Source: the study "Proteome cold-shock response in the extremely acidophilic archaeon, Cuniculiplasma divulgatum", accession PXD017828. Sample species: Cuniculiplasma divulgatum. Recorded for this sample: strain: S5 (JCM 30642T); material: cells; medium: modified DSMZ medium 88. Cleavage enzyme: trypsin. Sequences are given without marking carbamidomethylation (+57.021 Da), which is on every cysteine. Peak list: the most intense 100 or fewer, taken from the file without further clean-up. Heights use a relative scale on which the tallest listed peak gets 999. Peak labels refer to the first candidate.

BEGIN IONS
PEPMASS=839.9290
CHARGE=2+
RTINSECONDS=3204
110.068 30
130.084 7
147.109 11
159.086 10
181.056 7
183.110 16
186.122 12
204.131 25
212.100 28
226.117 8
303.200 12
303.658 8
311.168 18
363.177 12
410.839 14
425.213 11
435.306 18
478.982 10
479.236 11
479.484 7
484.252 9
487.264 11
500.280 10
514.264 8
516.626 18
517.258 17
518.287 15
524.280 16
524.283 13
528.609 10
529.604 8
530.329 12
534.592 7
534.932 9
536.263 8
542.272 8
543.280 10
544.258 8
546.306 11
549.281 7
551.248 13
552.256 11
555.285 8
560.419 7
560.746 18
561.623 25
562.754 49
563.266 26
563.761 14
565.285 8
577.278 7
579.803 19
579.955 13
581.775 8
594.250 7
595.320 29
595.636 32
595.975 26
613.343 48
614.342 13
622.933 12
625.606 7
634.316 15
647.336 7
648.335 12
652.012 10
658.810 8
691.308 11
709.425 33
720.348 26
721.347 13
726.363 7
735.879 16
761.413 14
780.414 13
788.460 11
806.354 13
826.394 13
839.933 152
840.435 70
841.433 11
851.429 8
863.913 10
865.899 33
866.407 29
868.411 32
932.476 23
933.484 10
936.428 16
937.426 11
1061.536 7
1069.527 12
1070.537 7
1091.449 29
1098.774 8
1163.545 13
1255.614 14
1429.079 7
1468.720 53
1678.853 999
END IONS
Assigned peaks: 1678.853 -> parent; 839.933 -> parent^2; 840.435 -> parent^2 13C; 1468.720 -> y13; 204.131 -> y2; 932.476 -> y9; 518.287 -> y5; 1255.614 -> y11; 186.122 -> y2-H2O; 1069.527 -> y10; 303.200 -> y3; 500.280 -> y5-H2O; 933.484 -> y9 13C; 130.084 -> y1-NH3; 647.336 -> y6; 1070.537 -> y10 13C; 726.363 -> y13-NH3^2
Peptide call: IPNVWHGDLESQVGK
Conf.: probable
Modified residues: none
Elemental formula: C75H115N21O23
Backbone bonds with an ion: 8 of 14
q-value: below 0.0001
Taxon: Cuniculiplasma divulgatum
Observed mass: 1677.843 Da
Order taken from the database: I1-P2, N3-V4, G7-L9, S11-Q12, G14-K15